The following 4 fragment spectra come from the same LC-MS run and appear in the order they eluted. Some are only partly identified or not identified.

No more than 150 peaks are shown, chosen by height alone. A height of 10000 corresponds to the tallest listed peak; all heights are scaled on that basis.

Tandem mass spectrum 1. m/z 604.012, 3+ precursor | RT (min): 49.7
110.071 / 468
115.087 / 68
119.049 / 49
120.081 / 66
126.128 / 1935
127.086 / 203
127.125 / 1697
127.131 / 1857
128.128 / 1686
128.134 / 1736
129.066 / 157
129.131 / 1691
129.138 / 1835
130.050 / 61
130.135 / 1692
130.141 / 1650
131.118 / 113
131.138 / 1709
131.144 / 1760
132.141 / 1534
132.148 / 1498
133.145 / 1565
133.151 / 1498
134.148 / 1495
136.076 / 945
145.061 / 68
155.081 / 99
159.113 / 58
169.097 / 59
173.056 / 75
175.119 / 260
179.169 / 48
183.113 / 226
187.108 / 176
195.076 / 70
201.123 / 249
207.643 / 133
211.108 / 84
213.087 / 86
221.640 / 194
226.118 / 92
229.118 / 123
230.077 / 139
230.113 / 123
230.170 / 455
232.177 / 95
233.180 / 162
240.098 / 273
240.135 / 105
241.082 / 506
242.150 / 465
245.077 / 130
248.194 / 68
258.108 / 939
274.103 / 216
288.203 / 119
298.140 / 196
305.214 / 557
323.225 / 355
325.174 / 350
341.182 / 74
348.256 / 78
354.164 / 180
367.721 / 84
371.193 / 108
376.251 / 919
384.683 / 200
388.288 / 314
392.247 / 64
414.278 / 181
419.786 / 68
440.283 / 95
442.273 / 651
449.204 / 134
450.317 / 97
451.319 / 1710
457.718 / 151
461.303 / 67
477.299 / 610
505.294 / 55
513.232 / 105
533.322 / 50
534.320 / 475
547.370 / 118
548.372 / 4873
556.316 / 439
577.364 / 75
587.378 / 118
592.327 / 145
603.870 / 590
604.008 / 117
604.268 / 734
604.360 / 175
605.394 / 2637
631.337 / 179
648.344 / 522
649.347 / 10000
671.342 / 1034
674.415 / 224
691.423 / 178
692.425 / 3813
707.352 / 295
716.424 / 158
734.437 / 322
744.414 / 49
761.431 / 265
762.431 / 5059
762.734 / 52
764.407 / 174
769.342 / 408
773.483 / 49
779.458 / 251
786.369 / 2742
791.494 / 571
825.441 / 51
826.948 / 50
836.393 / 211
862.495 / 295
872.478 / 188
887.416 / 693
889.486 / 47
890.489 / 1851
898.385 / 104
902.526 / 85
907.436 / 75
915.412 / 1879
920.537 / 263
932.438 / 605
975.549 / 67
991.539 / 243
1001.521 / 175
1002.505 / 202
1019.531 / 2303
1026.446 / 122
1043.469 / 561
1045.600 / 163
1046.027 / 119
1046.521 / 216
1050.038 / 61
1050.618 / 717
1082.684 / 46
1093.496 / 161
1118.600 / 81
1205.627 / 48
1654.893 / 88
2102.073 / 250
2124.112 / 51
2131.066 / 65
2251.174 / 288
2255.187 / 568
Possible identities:
- (+304.21)-ATGN(+0.98)LQEVSGPK(+304.21): 99%
Modified residues: a TMTpro tag on the N-terminus, deamidation on N4 and a TMTpro tag on K12; Bond coverage: 11 of 11; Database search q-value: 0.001; Neutral mass: 1809.014 Da; Residues the ladder does not order: none
Interpreted peaks:
m/z 451.319: y(1)
m/z 548.372: y(2)
m/z 692.425: y(4)
m/z 791.494: y(5)
m/z 920.537: y(6)
m/z 376.251: b(1)
m/z 477.299: b(2)
m/z 534.320: b(3)
m/z 649.347: b(4)
m/z 762.431: b(5)
m/z 890.489: b(6)
m/z 1019.531: b(7)
m/z 1118.600: b(8)
m/z 1205.627: b(9)
m/z 674.415: y(4)-H2O
m/z 773.483: y(5)-H2O
m/z 902.526: y(6)-H2O
m/z 631.337: b(4)-H2O
m/z 744.414: b(5)-H2O
m/z 872.478: b(6)-H2O
m/z 1001.521: b(7)-H2O
m/z 1002.505: b(7)-NH3
m/z 348.256: a(1)
m/z 734.437: a(5)
m/z 862.495: a(6)
m/z 991.539: a(7)
m/z 604.008: p+++
m/z 127.086: int. GP-CO
m/z 145.061: int. SG
m/z 155.081: int. GP
m/z 159.113: int. VS-CO
m/z 169.097: int. VS-H2O
m/z 173.056: int. GN(+0.98)
m/z 187.108: int. VS
m/z 201.123: int. N(+0.98)L-CO
m/z 229.118: int. N(+0.98)L
m/z 230.113: int. QE-CO
m/z 240.098: int. QE-H2O
m/z 242.150: int. LQ
m/z 258.108: int. QE
m/z 274.103: int. TGN(+0.98)
m/z 341.182: int. VSGP
m/z 371.193: int. LQE
m/z 305.214: intact tag
m/z 126.128: reporter
m/z 127.125: reporter
m/z 127.131: reporter
m/z 128.128: reporter
m/z 128.134: reporter
m/z 129.131: reporter
m/z 129.138: reporter
m/z 130.135: reporter
m/z 130.141: reporter
m/z 131.138: reporter
m/z 131.144: reporter
m/z 132.141: reporter
m/z 132.148: reporter
m/z 133.145: reporter
m/z 133.151: reporter
m/z 134.148: reporter

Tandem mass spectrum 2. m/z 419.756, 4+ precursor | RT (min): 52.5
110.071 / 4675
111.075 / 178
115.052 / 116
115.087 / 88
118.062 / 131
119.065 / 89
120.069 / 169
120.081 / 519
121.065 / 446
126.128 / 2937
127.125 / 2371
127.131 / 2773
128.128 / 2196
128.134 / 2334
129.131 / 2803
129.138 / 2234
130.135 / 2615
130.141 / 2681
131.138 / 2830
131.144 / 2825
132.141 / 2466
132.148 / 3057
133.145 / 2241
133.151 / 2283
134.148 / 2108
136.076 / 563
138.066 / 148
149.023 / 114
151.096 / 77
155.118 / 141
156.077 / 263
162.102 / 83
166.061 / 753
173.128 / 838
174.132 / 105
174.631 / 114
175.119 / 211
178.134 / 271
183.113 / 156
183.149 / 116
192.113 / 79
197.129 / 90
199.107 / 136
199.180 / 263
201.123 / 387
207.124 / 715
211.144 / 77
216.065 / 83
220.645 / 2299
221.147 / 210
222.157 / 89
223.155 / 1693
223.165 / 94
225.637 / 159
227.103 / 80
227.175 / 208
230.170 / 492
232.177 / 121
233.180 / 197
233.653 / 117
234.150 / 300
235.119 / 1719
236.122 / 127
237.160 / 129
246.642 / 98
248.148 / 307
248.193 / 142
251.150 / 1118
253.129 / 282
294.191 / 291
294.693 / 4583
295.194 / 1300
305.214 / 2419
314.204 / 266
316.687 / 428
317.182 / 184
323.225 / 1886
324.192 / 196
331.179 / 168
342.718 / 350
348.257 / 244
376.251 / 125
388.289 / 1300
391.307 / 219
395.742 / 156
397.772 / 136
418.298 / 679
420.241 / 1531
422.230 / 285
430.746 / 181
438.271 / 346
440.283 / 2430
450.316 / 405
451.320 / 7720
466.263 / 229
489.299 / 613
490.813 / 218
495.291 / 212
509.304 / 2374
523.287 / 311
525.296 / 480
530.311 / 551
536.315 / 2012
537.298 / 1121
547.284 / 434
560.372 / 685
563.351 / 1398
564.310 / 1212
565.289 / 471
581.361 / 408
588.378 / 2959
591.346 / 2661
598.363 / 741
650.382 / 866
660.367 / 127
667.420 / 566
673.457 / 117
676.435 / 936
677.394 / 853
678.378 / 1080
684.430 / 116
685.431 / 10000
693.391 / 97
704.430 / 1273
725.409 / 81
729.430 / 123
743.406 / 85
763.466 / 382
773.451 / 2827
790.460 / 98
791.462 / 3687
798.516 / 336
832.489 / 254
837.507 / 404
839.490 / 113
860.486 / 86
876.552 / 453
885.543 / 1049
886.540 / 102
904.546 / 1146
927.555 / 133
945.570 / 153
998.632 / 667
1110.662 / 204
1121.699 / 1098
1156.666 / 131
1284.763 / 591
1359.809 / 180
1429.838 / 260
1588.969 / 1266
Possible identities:
- (+304.21)-N(-17.03)YLLSLPHK(+304.21): 75%
Neutral mass: 1674.995 Da
Interpreted peaks:
m/z 451.320: y(1)
m/z 588.378: y(2)
m/z 294.693: y(2)++
m/z 685.431: y(3)
m/z 798.516: y(4)
m/z 885.543: y(5)
m/z 998.632: y(6)
m/z 565.289: b(2)
m/z 678.378: b(3)
m/z 791.462: b(4)
m/z 667.420: y(3)-H2O
m/z 490.813: y(6)-H2O++
m/z 547.284: b(2)-H2O
m/z 660.367: b(3)-H2O
m/z 773.451: b(4)-H2O
m/z 860.486: b(5)-H2O
m/z 537.298: a(2)
m/z 650.382: a(3)
m/z 763.466: a(4)
m/z 173.128: int. LS-CO
m/z 183.113: int. LS-H2O
m/z 183.149: int. LP-CO
m/z 199.180: int. LL-CO
m/z 201.123: int. LS
m/z 207.124: int. PH-CO
m/z 211.144: int. LP
m/z 227.175: int. LL
m/z 235.119: int. PH
m/z 314.204: int. LLS
m/z 110.071: Imm-H
m/z 136.076: Imm-Y
m/z 305.214: intact tag
m/z 126.128: reporter
m/z 127.125: reporter
m/z 127.131: reporter
m/z 128.128: reporter
m/z 128.134: reporter
m/z 129.131: reporter
m/z 129.138: reporter
m/z 130.135: reporter
m/z 130.141: reporter
m/z 131.138: reporter
m/z 131.144: reporter
m/z 132.141: reporter
m/z 132.148: reporter
m/z 133.145: reporter
m/z 133.151: reporter
m/z 134.148: reporter
m/z 111.075: Imm-H iso1
m/z 174.132: int. LS-CO iso1
m/z 236.122: int. PH iso1
m/z 295.194: y(2)++ iso1
m/z 886.540: y(5) iso1

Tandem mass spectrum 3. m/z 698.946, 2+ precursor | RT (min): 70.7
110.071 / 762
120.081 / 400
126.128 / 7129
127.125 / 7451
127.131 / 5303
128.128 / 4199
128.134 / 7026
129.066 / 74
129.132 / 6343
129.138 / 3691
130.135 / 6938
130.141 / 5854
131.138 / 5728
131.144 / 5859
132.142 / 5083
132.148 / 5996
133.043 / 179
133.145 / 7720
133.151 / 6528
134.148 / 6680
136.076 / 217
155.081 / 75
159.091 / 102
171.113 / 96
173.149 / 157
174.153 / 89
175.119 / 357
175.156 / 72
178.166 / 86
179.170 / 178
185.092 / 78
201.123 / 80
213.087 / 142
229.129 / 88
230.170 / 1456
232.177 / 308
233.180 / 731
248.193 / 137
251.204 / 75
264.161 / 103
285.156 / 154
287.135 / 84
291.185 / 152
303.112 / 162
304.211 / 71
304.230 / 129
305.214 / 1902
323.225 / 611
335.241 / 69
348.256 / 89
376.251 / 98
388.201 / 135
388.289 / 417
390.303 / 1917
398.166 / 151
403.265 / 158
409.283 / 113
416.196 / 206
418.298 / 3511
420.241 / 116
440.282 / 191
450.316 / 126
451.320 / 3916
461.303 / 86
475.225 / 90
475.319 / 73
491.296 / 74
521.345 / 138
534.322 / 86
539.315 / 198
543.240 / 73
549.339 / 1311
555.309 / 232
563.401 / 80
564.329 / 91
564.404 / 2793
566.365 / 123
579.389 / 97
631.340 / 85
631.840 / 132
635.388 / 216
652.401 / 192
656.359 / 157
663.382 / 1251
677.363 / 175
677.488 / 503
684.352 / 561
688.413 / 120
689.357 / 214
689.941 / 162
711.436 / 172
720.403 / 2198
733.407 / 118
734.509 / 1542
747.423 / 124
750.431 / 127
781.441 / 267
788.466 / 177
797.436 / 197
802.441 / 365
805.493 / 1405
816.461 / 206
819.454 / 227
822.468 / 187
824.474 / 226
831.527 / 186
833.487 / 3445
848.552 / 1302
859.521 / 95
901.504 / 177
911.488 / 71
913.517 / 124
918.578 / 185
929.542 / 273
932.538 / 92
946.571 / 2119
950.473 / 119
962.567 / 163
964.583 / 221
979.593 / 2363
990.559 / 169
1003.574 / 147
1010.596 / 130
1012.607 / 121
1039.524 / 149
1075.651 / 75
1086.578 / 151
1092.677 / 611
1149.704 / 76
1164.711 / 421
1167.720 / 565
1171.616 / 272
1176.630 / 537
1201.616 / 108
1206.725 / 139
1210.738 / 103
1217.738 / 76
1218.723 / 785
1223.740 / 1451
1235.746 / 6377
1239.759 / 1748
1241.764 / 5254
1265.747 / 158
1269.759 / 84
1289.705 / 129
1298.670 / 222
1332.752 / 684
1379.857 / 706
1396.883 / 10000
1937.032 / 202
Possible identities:
- (+304.21)-IMNGIIK(+304.21): 99%
Modified residues: a TMTpro tag on the N-terminus and a TMTpro tag on K7; Bond coverage: 6 of 6; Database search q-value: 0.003; Neutral mass: 1395.877 Da; Residues the ladder does not order: none
Interpreted peaks:
m/z 451.320: y(1)
m/z 564.404: y(2)
m/z 677.488: y(3)
m/z 734.509: y(4)
m/z 848.552: y(5)
m/z 979.593: y(6)
m/z 418.298: b(1)
m/z 549.339: b(2)
m/z 663.382: b(3)
m/z 720.403: b(4)
m/z 833.487: b(5)
m/z 946.571: b(6)
m/z 831.527: y(5)-NH3
m/z 962.567: y(6)-NH3
m/z 816.461: b(5)-NH3
m/z 929.542: b(6)-NH3
m/z 390.303: a(1)
m/z 521.345: a(2)
m/z 635.388: a(3)
m/z 805.493: a(5)
m/z 918.578: a(6)
m/z 689.941: p-H2O++
m/z 1396.883: p
m/z 285.156: int. NGI
m/z 303.112: int. MNG
m/z 416.196: int. MNGI
m/z 305.214: intact tag
m/z 126.128: reporter
m/z 127.125: reporter
m/z 127.131: reporter
m/z 128.128: reporter
m/z 128.134: reporter
m/z 129.132: reporter
m/z 129.138: reporter
m/z 130.135: reporter
m/z 130.141: reporter
m/z 131.138: reporter
m/z 131.144: reporter
m/z 132.142: reporter
m/z 132.148: reporter
m/z 133.145: reporter
m/z 133.151: reporter
m/z 134.148: reporter

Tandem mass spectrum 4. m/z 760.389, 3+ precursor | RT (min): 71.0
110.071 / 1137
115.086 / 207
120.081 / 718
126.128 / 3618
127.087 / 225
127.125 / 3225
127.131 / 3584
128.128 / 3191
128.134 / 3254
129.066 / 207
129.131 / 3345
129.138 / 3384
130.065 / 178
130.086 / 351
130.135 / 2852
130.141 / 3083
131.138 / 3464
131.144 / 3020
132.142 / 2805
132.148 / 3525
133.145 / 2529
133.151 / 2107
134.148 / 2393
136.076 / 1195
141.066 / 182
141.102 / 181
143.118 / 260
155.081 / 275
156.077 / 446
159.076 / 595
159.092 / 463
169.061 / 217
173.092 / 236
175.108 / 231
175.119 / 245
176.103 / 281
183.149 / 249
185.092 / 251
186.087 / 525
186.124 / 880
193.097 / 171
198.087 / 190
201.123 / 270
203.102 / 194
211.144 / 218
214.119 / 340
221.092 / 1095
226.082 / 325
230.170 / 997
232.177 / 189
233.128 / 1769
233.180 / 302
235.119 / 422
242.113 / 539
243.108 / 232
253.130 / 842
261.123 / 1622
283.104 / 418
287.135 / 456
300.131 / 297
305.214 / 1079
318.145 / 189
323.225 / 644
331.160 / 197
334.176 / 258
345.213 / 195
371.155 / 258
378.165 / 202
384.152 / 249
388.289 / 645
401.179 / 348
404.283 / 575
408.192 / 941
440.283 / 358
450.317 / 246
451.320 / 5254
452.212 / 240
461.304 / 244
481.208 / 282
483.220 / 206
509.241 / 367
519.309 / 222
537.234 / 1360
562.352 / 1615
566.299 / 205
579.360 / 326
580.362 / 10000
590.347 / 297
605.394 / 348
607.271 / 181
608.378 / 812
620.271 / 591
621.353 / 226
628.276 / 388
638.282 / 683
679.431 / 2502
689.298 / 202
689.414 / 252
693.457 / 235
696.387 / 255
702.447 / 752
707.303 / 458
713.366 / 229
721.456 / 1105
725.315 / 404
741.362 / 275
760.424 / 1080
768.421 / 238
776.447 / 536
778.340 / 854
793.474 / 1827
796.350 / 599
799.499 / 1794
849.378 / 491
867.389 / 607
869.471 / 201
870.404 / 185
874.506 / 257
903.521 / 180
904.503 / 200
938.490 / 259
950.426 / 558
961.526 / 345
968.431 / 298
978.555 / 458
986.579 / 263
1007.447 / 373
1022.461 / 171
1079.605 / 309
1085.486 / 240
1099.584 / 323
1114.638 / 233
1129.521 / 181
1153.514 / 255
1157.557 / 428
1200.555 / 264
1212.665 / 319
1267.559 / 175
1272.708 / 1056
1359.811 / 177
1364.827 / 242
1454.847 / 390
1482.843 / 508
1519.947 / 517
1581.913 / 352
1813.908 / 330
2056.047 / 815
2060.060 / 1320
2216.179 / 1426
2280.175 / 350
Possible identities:
- YGIPYFETSAATGQNVEK(+304.21): 99%
Modified residues: a TMTpro tag on K18; Bond coverage: 11 of 17; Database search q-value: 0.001; Neutral mass: 2278.145 Da; Residues the ladder does not order: Y1-G2, P4-F6, T8-A10, G13-Q14
Interpreted peaks:
m/z 451.320: y(1)
m/z 580.362: y(2)
m/z 679.431: y(3)
m/z 793.474: y(4)
m/z 978.555: y(6)
m/z 1079.605: y(7)
m/z 221.092: b(2)
m/z 334.176: b(3)
m/z 741.362: b(6)
m/z 870.404: b(7)
m/z 1129.521: b(10)
m/z 1200.555: b(11)
m/z 562.352: y(2)-H2O
m/z 776.447: y(4)-NH3
m/z 903.521: y(5)-H2O
m/z 904.503: y(5)-NH3
m/z 961.526: y(6)-NH3
m/z 193.097: a(2)
m/z 713.366: a(6)
m/z 287.135: int. TGQ
m/z 300.131: int. GQN
m/z 331.160: int. TSAA
m/z 378.165: int. FET
m/z 401.179: int. TGQN
m/z 408.192: int. PYF
m/z 537.234: int. PYFE
m/z 638.282: int. PYFET
m/z 725.315: int. PYFETS
m/z 120.081: Imm-F
m/z 136.076: Imm-Y
m/z 305.214: intact tag
m/z 126.128: reporter
m/z 127.125: reporter
m/z 127.131: reporter
m/z 128.128: reporter
m/z 128.134: reporter
m/z 129.131: reporter
m/z 129.138: reporter
m/z 130.135: reporter
m/z 130.141: reporter
m/z 131.138: reporter
m/z 131.144: reporter
m/z 132.142: reporter
m/z 132.148: reporter
m/z 133.145: reporter
m/z 133.151: reporter
m/z 134.148: reporter

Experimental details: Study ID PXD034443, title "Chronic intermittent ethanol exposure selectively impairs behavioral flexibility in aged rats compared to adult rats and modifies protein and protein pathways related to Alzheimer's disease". The material is from Rattus norvegicus. Conditions of this sample: material: hippocampus; time: young adult (8 weeks old at start); tmt mix: ethanol gavage and water gavage rats; fraction: 21. The protease used was trypsin. Instrument: Q Exactive HF.